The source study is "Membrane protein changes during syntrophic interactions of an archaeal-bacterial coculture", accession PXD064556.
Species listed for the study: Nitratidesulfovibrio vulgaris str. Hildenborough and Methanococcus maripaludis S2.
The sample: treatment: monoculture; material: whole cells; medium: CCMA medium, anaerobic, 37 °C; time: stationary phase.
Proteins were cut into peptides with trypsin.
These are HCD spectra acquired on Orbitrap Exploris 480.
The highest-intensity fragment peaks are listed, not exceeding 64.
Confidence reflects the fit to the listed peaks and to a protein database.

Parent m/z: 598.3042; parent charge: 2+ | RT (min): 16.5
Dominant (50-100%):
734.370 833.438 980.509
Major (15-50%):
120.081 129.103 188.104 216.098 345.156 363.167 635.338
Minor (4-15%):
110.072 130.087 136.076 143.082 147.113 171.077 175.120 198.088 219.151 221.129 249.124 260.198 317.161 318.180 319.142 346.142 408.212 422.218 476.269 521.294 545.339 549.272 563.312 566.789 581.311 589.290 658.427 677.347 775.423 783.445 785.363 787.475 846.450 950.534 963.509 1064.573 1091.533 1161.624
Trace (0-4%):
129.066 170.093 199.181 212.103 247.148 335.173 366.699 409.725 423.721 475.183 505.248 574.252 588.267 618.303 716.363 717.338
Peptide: NTFVGNSSEIK, 99%
PTMs: none | Calculated monoisotopic mass: 1194.5881 Da | Mass error: +4.8 ppm | Source protein: Bifunctional protein GlmU (MMP1076, Q6LYB5) | Species: Methanococcus maripaludis | Order not shown by the fragments: N1-T2, N6-S7, S8-E9
Fragment matches: F immonium at 120.081 | y1-H2O at 129.103 | y1-NH3 at 130.087 | y1 at 147.113 | a2 at 188.104 | b2-H2O at 198.088 | b2 at 216.098 | TF-CO internal at 221.129 | TF internal at 249.124 | y2 at 260.198 | a3 at 335.173 | b3-H2O at 345.156 | b3-NH3 at 346.142 | b3 at 363.167 | y4 at 476.269 | y6 at 677.347 | y7-H2O at 716.363 | y7-NH3 at 717.338 | y7 at 734.370 | y8 at 833.438 | y9 at 980.509